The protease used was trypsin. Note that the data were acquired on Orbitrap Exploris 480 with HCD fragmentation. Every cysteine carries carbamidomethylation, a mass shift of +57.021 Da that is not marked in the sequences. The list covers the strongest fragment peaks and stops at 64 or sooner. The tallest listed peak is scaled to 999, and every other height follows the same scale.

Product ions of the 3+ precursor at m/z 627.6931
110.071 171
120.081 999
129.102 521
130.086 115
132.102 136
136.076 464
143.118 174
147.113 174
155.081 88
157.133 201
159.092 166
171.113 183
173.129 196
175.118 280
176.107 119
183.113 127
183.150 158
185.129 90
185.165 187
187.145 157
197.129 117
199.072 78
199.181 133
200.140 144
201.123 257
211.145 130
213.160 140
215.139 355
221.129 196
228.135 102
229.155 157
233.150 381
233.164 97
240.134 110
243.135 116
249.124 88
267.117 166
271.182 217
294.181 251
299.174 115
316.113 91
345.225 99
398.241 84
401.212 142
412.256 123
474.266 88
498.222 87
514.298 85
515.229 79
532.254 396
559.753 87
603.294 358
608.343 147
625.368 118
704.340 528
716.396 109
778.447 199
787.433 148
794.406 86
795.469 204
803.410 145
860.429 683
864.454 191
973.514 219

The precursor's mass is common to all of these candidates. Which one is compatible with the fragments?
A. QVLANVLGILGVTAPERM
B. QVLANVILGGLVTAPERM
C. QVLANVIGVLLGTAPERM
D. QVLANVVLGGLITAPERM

The answer is A. Matched b and y ions: 10 for A, 8 for B, 7 for C and 6 for D.

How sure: confident
Assigned peaks: {"y4": 532.254, "y5": 603.294, "y6": 704.340, "y7": 803.410, "y8": 860.429, "y9": 973.514, "b2": 228.135, "b4": 412.256, "b6": 625.368, "b8": 795.469, "y4-17": 515.229, "b6-17": 608.343, "b8-17": 778.447, "a2": 200.140, "internal LAN": 299.174, "internal VLAN": 398.241}